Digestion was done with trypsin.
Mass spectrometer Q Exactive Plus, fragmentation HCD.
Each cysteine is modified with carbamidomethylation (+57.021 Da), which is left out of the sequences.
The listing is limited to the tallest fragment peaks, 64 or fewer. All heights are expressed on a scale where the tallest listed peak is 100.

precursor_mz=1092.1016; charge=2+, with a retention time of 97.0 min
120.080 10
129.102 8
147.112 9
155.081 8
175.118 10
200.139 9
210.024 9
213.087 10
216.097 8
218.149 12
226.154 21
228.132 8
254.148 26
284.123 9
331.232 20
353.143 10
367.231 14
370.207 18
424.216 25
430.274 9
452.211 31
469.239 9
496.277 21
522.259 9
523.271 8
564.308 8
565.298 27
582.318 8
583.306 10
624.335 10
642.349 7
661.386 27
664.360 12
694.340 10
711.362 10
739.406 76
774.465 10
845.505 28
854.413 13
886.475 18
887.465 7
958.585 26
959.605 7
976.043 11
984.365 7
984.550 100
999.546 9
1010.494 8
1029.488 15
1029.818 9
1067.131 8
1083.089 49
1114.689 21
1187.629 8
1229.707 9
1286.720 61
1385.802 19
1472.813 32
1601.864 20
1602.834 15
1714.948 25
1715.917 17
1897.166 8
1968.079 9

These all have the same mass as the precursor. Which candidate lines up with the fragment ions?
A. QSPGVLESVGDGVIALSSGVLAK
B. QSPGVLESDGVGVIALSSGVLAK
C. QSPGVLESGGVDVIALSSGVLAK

Option: A; peptide: QSPGVLESVGDGVIALSSGVLAK. A count of matched b and y ions gives 20 for A, 18 for B and 17 for C.

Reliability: confident
Peak assignments: y1-H2O+ at 129.102, y1+ at 147.112, internal PG at 155.081, y2-H2O+ at 200.139, b2+ at 216.097, y2+ at 218.149, internal PGV at 254.148, y3+ at 331.232, b4-NH3+ at 353.143, internal PGVL at 367.231, b5-NH3+ at 452.211, b5+ at 469.239, internal PGVLE at 496.277, b6-H2O+ at 564.308, b6-NH3+ at 565.298, b6+ at 582.318, internal PGVLES at 583.306, y7+ at 661.386, b7-NH3+ at 694.340, b7+ at 711.362, y8+ at 774.465, y9+ at 845.505, y10+ at 958.585, y21-NH3++ at 976.043, y21++ at 984.550, precursor-H2O++ at 1083.089, y12+ at 1114.689, y13+ at 1229.707, y14+ at 1286.720, y15+ at 1385.802, y16+ at 1472.813, y17+ at 1601.864, y18+ at 1714.948, y21+ at 1968.079